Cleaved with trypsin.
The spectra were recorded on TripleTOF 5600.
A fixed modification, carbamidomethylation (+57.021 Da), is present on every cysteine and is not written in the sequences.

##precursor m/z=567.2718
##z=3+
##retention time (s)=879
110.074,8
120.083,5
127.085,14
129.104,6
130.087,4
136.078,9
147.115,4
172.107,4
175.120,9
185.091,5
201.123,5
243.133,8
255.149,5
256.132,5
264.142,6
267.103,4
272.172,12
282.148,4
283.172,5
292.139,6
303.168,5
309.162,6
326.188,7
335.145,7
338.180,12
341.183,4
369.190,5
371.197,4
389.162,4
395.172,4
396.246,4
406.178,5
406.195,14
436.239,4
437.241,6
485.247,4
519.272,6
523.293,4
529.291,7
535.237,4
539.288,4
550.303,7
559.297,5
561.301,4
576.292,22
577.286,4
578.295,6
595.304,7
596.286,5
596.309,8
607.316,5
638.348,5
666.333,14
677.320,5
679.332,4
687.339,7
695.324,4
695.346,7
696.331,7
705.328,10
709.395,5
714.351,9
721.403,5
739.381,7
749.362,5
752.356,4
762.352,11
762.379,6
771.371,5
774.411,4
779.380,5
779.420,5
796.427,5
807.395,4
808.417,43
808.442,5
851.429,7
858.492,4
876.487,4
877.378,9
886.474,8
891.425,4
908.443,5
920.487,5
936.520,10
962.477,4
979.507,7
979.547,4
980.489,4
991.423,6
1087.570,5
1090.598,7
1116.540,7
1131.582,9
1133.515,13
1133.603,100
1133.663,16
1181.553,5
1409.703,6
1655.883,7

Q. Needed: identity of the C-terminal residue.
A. Arginine [R].

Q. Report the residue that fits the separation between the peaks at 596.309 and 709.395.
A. gap=113.086; residue=leucine or isoleucine (L/I); residue mass=113.084

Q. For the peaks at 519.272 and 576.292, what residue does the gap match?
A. The residue mass of glycine (G) is 57.021, which matches the gap of 57.020.

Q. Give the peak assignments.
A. y(1) (175.12); b(2)-H2O (185.09); b(3)-H2O (256.13); y(2) (335.15); b(4) (371.20); y(3)-NH3 (389.16); y(4) (519.27); y(5) (576.29); b(6)-H2O (578.30); b(6) (596.31); y(6) (705.33); b(7) (709.40); y(14)++ (749.36); y(7) (762.35); y(8) (877.38); y(9) (991.42); b(12) (1181.55)

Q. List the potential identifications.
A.
1. TTAPPQLNDGEGLACR [very high, 99%]

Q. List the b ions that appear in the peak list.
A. b4, b6, b7 and b12.

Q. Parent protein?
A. Ankyrin (TcWFU_007672, A0ABR4Q411, Taenia crassiceps), residues 1068 to 1083; number of other genes with the same peptide: 1.

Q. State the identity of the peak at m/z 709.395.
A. The signal at m/z 709.395 corresponds to b(7), namely the first 7 residues (TTAPPQL), charge 1+.